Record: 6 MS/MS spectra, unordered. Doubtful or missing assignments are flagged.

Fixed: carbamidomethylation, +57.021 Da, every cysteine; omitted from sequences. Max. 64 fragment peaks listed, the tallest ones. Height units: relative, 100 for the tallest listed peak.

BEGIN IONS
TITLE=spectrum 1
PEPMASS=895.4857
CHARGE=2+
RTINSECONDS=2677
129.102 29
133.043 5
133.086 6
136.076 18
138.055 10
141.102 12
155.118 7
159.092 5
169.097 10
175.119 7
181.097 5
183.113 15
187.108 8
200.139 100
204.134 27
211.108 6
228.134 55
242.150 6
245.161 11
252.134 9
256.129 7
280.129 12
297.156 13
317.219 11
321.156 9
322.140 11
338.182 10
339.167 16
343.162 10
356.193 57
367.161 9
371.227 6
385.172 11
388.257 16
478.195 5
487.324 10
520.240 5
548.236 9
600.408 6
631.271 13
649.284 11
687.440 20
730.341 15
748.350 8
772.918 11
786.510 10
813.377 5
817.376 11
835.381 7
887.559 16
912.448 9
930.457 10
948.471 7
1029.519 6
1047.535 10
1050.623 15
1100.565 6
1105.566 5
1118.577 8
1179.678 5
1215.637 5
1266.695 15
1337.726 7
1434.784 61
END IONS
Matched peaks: 136.076 -> immonium Y; 141.102 -> internal PA-CO; 169.097 -> internal PA; 187.108 -> y2-NH3; 200.139 -> a2; 204.134 -> y2; 211.108 -> b2-NH3; 228.134 -> b2; 242.150 -> internal LQ; 256.129 -> internal PAS; 297.156 -> internal QPA; 317.219 -> y3; 338.182 -> b3-H2O; 339.167 -> b3-NH3; 356.193 -> b3; 371.227 -> y4-NH3; 385.172 -> internal PASE; 388.257 -> y4; 487.324 -> y5; 548.236 -> internal PASEY; 600.408 -> y6; 649.284 -> internal PASEYT; 687.440 -> y7; 772.918 -> y15-H2O^2+; 786.510 -> y8; 887.559 -> y9; 1050.623 -> y10; 1266.695 -> y12; 1337.726 -> y13; 1434.784 -> y14
Putative peptide: NLQPASEYTVSLVAIKG
ID confidence: very high
Bonds covered: 13 of 16 | Organism: Homo sapiens | Neutral mass: 1788.957 Da | Residues whose order the peaks leave open: N1-L2, S6-E7, K16-G17

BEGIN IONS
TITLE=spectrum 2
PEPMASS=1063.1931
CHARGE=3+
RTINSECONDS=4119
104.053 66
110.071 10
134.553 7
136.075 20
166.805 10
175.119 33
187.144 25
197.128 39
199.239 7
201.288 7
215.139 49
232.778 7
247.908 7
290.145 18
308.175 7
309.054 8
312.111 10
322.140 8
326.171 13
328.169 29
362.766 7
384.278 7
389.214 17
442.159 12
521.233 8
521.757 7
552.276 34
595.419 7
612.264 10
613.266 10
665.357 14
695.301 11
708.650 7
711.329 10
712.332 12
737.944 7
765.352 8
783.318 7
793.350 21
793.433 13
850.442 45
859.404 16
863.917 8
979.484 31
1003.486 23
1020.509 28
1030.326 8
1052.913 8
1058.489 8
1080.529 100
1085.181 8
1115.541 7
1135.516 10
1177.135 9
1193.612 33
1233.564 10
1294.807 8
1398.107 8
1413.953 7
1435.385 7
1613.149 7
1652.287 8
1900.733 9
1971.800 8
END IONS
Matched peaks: 104.053 -> immonium M; 110.071 -> immonium H; 136.075 -> immonium Y; 175.119 -> y1; 187.144 -> a2; 197.128 -> b2-H2O; 215.139 -> b2; 290.145 -> y2; 326.171 -> internal IPD; 389.214 -> y3; 442.159 -> internal PNDD; 552.276 -> y4; 665.357 -> y5; 850.442 -> y7; 979.484 -> y8; 1080.529 -> y9; 1193.612 -> y10; 1233.564 -> b11-H2O
Putative peptide: LTM[Oxidation]PNDDITHPIPDLTGFITEGQIYVDR
ID confidence: moderate
Other possibilities: LTMPNDDITH[Oxidation]PIPDLTGFITEGQIYVDR (very low)
Neutral mass: 3186.557 Da

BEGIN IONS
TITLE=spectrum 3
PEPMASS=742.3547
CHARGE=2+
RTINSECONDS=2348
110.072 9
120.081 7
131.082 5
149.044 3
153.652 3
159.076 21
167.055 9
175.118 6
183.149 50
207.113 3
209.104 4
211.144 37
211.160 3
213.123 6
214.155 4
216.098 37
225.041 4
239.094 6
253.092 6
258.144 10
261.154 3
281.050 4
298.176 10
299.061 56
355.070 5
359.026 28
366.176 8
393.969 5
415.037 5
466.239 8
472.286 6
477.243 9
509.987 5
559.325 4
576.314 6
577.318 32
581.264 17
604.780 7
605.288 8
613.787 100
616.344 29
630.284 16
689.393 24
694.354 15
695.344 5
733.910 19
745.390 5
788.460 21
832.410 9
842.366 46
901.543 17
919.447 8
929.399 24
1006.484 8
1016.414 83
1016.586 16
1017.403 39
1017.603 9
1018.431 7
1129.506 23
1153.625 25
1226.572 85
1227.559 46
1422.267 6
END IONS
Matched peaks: 131.082 -> a2; 159.076 -> b2; 175.118 -> y1; 258.144 -> b3; 298.176 -> internal PLS; 604.780 -> y10-H2O^2+; 613.787 -> y10^2+; 630.284 -> y4; 842.366 -> y6; 929.399 -> y7; 1129.506 -> y9; 1226.572 -> y10
Putative peptide: SAVPLSSPDYYER
ID confidence: very high
Bonds covered: 7 of 12 | Organism: Homo sapiens | Neutral mass: 1482.695 Da | Residues whose order the peaks leave open: S1-A2, L5-S6, P8-D9, Y10-E12

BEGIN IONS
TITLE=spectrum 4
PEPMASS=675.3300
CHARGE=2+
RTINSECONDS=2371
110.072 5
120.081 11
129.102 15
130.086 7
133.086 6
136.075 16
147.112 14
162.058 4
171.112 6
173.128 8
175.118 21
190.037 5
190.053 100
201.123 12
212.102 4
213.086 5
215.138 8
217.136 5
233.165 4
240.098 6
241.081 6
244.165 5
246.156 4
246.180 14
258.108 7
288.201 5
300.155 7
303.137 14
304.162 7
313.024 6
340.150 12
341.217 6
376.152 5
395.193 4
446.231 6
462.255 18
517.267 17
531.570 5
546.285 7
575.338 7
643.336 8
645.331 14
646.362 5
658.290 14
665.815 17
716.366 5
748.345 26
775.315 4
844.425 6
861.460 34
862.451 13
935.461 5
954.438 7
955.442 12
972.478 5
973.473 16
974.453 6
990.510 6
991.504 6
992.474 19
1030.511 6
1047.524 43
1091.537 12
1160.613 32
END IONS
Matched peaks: 129.102 -> y1-H2O; 130.086 -> y1-NH3; 147.112 -> y1; 162.058 -> a1; 171.112 -> internal IG; 190.053 -> b1; 215.138 -> internal LT; 246.180 -> y2; 300.155 -> internal IGE; 303.137 -> b2; 462.255 -> y4; 575.338 -> y5; 643.336 -> parent-CH4SO^2+; 775.315 -> b7; 861.460 -> y8; 973.473 -> y9-NH3; 990.510 -> y9; 991.504 -> y9 isotope; 1030.511 -> y10-NH3; 1047.524 -> y10; 1160.613 -> y11
Putative peptide: [Acetyl]-M[Oxidation]IGETNALTDVK
ID confidence: high
Bonds covered: 8 of 11 | Organism: Homo sapiens | Neutral mass: 1348.645 Da | Residues whose order the peaks leave open: T5-A7, T9-D10

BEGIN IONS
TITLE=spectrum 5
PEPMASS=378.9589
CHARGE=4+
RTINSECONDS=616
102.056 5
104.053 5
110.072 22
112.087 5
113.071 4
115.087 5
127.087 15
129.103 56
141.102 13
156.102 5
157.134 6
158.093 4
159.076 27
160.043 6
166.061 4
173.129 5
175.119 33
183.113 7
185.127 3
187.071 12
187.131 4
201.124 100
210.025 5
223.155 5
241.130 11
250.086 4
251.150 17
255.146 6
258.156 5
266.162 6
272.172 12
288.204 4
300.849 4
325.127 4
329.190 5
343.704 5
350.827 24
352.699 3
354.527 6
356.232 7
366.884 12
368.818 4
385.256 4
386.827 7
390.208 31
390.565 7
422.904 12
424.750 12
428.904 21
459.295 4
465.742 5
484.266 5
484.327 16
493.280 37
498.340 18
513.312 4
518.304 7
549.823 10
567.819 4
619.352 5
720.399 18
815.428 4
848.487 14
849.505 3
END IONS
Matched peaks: 110.072 -> immonium H; 112.087 -> immonium R-NH3; 157.134 -> internal AL-CO; 158.093 -> y1-NH3; 159.076 -> internal N[Deamidated]A-CO; 175.119 -> y1; 185.127 -> internal AL; 187.071 -> internal N[Deamidated]A; 201.124 -> a2; 223.155 -> internal LH-CO; 251.150 -> internal LH; 266.162 -> internal HK; 329.190 -> y8^3+; 366.884 -> y9^3+; 390.208 -> y3; 390.565 -> y10^3+; 424.750 -> y7^2+; 428.904 -> y11^3+; 459.295 -> internal KTTK; 493.280 -> y8^2+; 518.304 -> y4; 549.823 -> y9^2+; 619.352 -> y5; 720.399 -> y6; 848.487 -> y7
Putative peptide: DLN[Deamidated]ALHKTTKSQR
ID confidence: very high
Bonds covered: 10 of 12 | Organism: Homo sapiens | Neutral mass: 1511.806 Da | Residues whose order the peaks leave open: D1-L2, S11-Q12

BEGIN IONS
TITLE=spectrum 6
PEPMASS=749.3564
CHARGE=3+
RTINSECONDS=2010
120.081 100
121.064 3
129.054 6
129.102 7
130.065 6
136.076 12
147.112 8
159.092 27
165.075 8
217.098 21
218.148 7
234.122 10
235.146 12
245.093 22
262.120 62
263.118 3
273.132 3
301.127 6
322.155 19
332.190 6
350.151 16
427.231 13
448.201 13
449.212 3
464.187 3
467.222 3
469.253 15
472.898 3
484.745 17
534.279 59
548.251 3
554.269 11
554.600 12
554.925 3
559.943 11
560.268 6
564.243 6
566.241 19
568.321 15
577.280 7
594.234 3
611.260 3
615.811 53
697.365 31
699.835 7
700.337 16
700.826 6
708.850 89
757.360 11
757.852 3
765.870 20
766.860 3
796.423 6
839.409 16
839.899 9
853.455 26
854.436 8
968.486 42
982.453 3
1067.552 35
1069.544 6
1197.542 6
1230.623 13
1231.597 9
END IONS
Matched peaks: 120.081 -> immonium F; 129.102 -> y1-H2O; 136.076 -> immonium Y; 147.112 -> y1; 159.092 -> immonium W; 218.148 -> y2; 262.120 -> internal FN; 322.155 -> internal WY-CO; 332.190 -> y3; 350.151 -> internal WY; 427.231 -> y8^2+; 448.201 -> internal FNW; 469.253 -> y4; 484.745 -> y9^2+; 534.279 -> y10^2+; 564.243 -> internal WYVD; 568.321 -> y5; 611.260 -> internal FNWY; 615.811 -> y11^2+; 697.365 -> y6; 700.337 -> y12-NH3^2+; 708.850 -> y12^2+; 757.360 -> y13-NH3^2+; 765.870 -> y13^2+; 839.409 -> y14^2+; 853.455 -> y8; 968.486 -> y9; 1067.552 -> y10; 1230.623 -> y11
Putative peptide: DPEVQFNWYVDGVEVHNAK
ID confidence: very high
Bonds covered: 13 of 18 | Neutral mass: 2245.047 Da | Residues whose order the peaks leave open: D1-Q5, G12-V13

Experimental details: Species sampled: Homo sapiens. Fragmentation type: HCD.